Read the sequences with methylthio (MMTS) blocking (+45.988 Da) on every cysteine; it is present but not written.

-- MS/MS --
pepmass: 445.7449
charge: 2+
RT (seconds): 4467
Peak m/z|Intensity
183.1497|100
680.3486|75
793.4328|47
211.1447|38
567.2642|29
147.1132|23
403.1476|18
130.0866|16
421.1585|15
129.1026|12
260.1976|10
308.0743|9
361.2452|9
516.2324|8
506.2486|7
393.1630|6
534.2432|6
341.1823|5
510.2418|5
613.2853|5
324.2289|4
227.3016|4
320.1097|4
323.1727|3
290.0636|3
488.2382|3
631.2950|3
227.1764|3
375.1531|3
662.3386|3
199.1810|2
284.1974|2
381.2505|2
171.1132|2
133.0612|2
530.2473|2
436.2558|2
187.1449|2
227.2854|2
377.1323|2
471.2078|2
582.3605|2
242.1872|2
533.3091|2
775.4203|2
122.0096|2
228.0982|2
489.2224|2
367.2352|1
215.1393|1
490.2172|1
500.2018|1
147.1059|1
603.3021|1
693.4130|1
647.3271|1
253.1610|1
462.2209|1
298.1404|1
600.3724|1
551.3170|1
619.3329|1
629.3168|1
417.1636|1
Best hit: PLLGCTIK, 0.90
Elemental formula: C39H71N9O10S2 | Intensity explained: 81% | Backbone bonds with an ion: 7 of 7 | Observed mass: 889.475 Da
Interpreted peaks: 147.11: y1; 260.20: y2; 361.25: y3; 510.24: y4; 567.26: y5; 680.35: y6; 793.43: y7; 211.14: b2; 324.23: b3; 381.25: b4; 530.25: b5; 631.30: b6; 129.10: y1-H2O; 130.09: y1-NH3; 242.19: y2-H2O; 662.34: y6-H2O; 775.42: y7-H2O; 613.29: b6-H2O; 183.15: a2; 603.30: a6; 171.11: internal LG; 187.14: internal TI-CO; 199.18: internal LL-CO; 215.14: internal TI; 227.18: internal LL; 284.20: internal LLG; 290.06: internal GCT-H2O; 308.07: internal GCT; 320.11: internal LGC; 421.16: internal LGCT

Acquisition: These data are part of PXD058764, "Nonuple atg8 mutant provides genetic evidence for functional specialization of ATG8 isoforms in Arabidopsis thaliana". Sample organism: Arabidopsis thaliana. Experimental condition: strain: Col-0; material: seedlings, 7-day-old; extract: streptavidin pull-down of biotinylated proteins, on-bead trypsin digest. Proteins were subjected to digestion with trypsin. Mass spectrometer: Orbitrap Exploris 480. Fragmentation method: HCD.